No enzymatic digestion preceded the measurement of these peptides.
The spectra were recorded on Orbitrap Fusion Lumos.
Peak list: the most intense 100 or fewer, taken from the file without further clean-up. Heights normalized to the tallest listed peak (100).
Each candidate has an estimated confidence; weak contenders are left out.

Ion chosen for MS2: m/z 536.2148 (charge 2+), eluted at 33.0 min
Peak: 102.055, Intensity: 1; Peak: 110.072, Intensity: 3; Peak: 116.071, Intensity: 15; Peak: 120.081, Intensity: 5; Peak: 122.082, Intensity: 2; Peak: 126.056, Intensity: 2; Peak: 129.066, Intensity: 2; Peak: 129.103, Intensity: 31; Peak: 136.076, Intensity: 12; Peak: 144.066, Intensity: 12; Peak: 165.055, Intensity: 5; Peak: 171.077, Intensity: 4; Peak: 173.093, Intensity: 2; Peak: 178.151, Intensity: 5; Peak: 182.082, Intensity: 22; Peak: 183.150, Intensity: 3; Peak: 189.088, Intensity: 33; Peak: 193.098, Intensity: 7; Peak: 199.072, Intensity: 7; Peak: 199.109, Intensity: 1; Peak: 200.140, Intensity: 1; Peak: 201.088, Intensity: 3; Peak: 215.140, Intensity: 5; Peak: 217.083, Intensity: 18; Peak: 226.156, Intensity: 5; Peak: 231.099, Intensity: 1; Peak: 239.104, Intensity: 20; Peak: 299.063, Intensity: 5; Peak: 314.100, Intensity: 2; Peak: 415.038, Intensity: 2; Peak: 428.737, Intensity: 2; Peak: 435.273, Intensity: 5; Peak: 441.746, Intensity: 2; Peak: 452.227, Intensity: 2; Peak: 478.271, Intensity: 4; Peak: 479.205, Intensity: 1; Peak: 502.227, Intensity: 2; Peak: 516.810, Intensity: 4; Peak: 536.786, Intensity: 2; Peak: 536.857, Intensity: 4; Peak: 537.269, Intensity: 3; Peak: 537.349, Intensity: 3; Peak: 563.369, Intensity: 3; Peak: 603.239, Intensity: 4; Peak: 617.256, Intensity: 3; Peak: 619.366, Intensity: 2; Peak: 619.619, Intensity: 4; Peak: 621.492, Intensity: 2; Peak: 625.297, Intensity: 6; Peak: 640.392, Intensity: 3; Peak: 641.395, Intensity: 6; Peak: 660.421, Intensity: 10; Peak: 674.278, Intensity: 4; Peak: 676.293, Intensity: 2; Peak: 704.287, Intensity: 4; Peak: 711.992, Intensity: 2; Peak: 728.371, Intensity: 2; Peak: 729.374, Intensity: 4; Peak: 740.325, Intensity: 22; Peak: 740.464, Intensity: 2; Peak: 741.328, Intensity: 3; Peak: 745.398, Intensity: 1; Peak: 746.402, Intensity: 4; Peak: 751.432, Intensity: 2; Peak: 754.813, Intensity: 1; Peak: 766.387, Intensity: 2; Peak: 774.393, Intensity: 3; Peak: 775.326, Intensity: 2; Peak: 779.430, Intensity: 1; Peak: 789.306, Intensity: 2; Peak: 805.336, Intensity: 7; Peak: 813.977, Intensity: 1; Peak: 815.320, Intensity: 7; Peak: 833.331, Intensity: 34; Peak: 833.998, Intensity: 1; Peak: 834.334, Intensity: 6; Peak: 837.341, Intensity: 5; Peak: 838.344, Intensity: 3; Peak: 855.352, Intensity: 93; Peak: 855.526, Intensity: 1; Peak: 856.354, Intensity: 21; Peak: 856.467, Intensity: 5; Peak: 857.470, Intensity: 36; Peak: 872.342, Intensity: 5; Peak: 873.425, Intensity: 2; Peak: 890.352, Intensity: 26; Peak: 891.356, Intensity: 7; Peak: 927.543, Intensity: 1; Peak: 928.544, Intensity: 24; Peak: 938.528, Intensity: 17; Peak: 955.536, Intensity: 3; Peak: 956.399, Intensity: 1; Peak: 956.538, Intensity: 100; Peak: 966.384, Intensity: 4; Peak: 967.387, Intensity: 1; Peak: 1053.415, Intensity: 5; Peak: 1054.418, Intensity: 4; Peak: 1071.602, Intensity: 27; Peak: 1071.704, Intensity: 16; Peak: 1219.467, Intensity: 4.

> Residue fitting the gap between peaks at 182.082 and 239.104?
Between the peaks lies a gap of 57.022, matching glycine (G), for which the residue mass is 57.021.

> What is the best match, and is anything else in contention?
* DTDDRTEGY 0.99

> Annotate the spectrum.
y7 at 855.352; b7 at 833.331; a2 at 189.088; b8 at 890.352; y6 at 740.325; y1 at 182.082; y7 iso1 at 856.354; y2 at 239.104; b2 at 217.083; Imm-Y at 136.076; b2-H2O at 199.072; a7 at 805.336; b8 iso1 at 891.356; b7-H2O at 815.320; b7 iso1 at 834.334; y5 at 625.297; b8-H2O at 872.342; y7-H2O at 837.341; b5 at 603.239; b6 at 704.287; y7-H2O iso1 at 838.344; y6 iso1 at 741.328; b3-H2O at 314.100; int DRTE at 502.227; a6 at 676.293; y8 at 956.399; int TE at 231.099; Imm-E at 102.055

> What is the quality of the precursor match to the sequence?
The theoretical m/z is 536.2149, which gives an error of -0.2 ppm.